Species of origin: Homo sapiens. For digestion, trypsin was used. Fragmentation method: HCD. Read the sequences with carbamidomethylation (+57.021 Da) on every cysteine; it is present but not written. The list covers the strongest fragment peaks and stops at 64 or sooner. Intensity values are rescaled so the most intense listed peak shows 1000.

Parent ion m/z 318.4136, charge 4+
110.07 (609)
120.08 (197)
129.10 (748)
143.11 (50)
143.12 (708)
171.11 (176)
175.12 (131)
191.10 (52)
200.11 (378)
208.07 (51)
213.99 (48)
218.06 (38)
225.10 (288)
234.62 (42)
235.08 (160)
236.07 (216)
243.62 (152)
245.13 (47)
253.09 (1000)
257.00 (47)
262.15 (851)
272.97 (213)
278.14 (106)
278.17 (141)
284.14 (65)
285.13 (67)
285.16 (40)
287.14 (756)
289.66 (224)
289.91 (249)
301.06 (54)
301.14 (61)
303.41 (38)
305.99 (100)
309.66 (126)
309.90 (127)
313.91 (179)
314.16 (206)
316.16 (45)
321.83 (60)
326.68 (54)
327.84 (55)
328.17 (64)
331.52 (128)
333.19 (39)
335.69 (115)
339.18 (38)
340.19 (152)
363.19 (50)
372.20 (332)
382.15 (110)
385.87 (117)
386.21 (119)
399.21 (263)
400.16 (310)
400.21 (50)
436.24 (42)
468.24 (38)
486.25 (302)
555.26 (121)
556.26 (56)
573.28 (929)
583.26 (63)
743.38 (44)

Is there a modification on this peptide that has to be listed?
Nope.

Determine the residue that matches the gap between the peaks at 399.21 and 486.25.
The match is serine (S): gap 87.04, residue mass 87.03.

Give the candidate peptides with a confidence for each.
DHFKGISSHSR
Est. probability: 0.99

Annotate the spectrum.
  175.12 y1 +R
  262.15 y2 +S
  399.21 y3 +H
  200.11 y3^2
  486.25 y4 +S
  243.62 y4^2
  573.28 y5 +S
  287.14 y5^2
  743.38 y7 +GI
  372.20 y7^2
  436.24 y8^2 +K
  340.19 y9^3 +F
  385.87 y10^3 +H
  289.66 y10^4
  253.09 b2 +DH
  400.16 b3 +F
  245.13 y2-17
  191.10 y3-18^2
  468.24 y4-18
  234.62 y4-18^2
  555.26 y5-18
  278.14 y5-18^2
  363.19 y7-18^2
  235.08 b2-18
  382.15 b3-18
  284.14 b5-18^2
  225.10 a2
  313.91 p-18^4
  314.16 p-17^4
  143.12 internal-GI-28
  171.11 internal-GI
  110.07 imm H
  120.08 imm F
  289.91 y10^4 isotope
  386.21 y10^3 isotope